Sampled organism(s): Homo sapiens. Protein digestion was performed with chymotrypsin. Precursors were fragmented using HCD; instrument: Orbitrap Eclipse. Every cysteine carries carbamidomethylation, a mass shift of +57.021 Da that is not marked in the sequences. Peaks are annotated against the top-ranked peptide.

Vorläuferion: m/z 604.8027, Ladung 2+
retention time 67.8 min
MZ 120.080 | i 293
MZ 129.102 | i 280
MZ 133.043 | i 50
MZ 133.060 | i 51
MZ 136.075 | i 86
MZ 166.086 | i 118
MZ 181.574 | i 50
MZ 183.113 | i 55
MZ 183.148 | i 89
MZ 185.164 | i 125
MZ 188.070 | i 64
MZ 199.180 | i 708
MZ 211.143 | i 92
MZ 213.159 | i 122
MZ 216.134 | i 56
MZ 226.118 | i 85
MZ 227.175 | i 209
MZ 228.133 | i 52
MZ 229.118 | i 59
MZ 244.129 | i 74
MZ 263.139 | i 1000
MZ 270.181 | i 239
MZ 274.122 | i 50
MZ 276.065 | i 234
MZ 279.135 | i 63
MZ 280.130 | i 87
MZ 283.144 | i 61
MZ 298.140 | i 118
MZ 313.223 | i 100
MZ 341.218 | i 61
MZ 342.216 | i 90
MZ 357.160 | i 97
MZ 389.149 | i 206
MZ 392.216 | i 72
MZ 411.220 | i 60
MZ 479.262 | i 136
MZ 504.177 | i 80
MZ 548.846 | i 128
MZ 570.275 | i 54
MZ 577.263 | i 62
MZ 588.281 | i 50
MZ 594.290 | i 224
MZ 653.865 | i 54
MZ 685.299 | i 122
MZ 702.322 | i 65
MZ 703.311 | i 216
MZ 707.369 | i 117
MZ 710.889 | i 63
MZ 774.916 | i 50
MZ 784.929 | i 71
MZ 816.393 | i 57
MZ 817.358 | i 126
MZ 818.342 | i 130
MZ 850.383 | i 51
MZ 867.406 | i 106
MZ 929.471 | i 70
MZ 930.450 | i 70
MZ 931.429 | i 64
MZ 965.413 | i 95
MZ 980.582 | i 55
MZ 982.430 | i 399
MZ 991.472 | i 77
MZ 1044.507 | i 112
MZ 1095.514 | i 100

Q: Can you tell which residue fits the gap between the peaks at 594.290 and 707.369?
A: Gap: 113.079 | Match: leucine or isoleucine (L/I) | Residue mass: 113.084

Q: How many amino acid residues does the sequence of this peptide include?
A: Its length is 10 residues.

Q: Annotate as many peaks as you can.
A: 120.080: Imm-F | 133.043: Imm-C(cam) | 166.086: y1+ | 199.180: a2+ | 227.175: b2+ | 280.130: y2+ | 389.149: internal-LDC | 479.262: y4+ | 504.177: internal-DCID | 577.263: y5-NH3+ | 594.290: y5+ | 707.369: y6+ | 850.383: y7-NH3+ | 867.406: y7+ | 929.471: b8+ | 965.413: y8-NH3+ | 982.430: y8+ | 1095.514: y9+

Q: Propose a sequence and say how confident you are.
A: ILDCIDKANF (prob. 0.99)